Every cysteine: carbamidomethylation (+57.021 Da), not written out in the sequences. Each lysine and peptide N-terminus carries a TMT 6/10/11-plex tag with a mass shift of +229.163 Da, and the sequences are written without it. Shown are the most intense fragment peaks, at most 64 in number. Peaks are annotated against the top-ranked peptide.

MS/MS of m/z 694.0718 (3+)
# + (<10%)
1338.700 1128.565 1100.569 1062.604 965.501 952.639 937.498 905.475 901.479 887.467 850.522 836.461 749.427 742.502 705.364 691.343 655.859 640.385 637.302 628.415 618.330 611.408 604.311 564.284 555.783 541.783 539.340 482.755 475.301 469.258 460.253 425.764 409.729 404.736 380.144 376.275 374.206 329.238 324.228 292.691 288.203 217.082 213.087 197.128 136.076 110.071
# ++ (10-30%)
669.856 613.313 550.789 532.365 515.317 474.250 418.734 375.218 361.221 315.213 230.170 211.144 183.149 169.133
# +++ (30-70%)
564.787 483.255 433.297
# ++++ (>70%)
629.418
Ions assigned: y1 at 376.275, y2 at 433.297, y3 at 532.365, y4 at 629.418, y4++ at 315.213, y5 at 742.502, y7 at 952.639, b1 at 329.238, b2 at 515.317, b4 at 749.427, b4++ at 375.218, b5 at 836.461, b5++ at 418.734, b6 at 965.501, b6++ at 483.255, b7 at 1128.565, b7++ at 564.787, b8++ at 613.313, b9 at 1338.700, b9++ at 669.856, y4-H2O at 611.408, b5-H2O++ at 409.729, b6-H2O++ at 474.250, b7-H2O++ at 555.783, b8-H2O++ at 604.311, a7 at 1100.569, int. PV-CO at 169.133, int. PL-CO at 183.149, int. PV at 197.128, int. PL at 211.144, int. SE at 217.082, int. PLI at 324.228, int. YPL at 374.206, int. SEY at 380.144, imm(H) at 110.071, imm(Y) at 136.076, cleaved tag at 230.170
Suggested sequence: VWPHSEYPLIPVGK (confidence 99%)
Modified residues: only the fixed ones
Formula: C95[13C]8H156N20[15N]2O23
Theoretical neutral mass: 2079.1923 Da
Share of listed intensity explained: 80%
Bonds covered: 12 of 13
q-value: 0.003
Source protein: Catalase (I6LKQ4)

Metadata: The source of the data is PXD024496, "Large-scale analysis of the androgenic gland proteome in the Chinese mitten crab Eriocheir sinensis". Taxon: Eriocheir sinensis. Sample conditions: material: androgenic gland. Protease used: trypsin. The mass spectrometer used was Q Exactive HF, with HCD as the fragmentation method.